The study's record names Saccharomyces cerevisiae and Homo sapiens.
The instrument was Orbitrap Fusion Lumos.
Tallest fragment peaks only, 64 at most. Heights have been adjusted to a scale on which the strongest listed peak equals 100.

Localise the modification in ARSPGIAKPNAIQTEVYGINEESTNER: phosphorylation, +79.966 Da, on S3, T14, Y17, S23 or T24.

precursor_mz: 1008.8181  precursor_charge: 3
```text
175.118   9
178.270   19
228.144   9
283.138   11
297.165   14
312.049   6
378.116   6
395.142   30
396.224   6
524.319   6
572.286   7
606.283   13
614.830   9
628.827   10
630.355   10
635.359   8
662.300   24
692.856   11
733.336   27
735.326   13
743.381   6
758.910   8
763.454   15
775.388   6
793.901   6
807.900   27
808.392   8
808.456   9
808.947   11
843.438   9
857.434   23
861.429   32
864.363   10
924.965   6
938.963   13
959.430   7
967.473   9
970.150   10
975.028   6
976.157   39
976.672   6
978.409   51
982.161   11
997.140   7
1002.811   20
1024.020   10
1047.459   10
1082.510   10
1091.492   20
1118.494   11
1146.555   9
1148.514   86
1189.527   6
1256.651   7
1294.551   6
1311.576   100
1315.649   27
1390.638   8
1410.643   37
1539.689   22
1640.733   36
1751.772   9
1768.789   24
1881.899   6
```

A modification at S3 accounts for b(3) at 395.142, b(8) at 861.429 and y(14) at 1640.733, whereas one at T14 does not. Compatible with y(11) at 1311.576, y(12) at 1410.643 and y(14) at 1640.733: S3. Not compatible: Y17. y(8) at 978.409, y(10) at 1148.514 and y(11) at 1311.576 can be explained by S3 but not by S23. With the modification at S3, the peptide reads ARS[Phospho]PGIAKPNAIQTEVYGINEESTNER.

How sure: 0.99
Ions assigned:
  175.12 y(1)
  228.14 b(2)
  283.14 int(PNA)
  297.17 b(3)-H3PO4
  378.12 b(3)-NH3
  395.14 b(3)
  396.22 int(PNAI)
  572.29 b(11)^2
  606.28 y(5)
  628.83 b(12)^2
  635.36 b(7)-H3PO4
  662.30 b(6)
  692.86 b(13)^2
  733.34 b(7)
  735.33 y(6)
  743.38 b(14)^2
  758.91 b(15)-H3PO4^2
  763.45 b(8)-H3PO4
  807.90 b(15)^2
  808.39 b(15)^2 M+1
  857.43 b(16)^2
  861.43 b(8)
  864.36 y(7)
  938.96 b(17)^2
  967.47 b(18)^2
  975.03 b(19)-H3PO4^2
  976.16 parent-H3PO4^3
  978.41 y(8)
  1002.81 parent-H2O^3
  1024.02 b(19)^2
  1082.51 y(19)^2
  1091.49 y(9)
  1146.56 y(20)^2
  1148.51 y(10)
  1256.65 b(12)
  1294.55 y(11)-NH3
  1311.58 y(11)
  1315.65 y(24)^2
  1390.64 y(25)-NH3^2
  1410.64 y(12)
  1539.69 y(13)
  1640.73 y(14)
  1751.77 y(15)-NH3
  1768.79 y(15)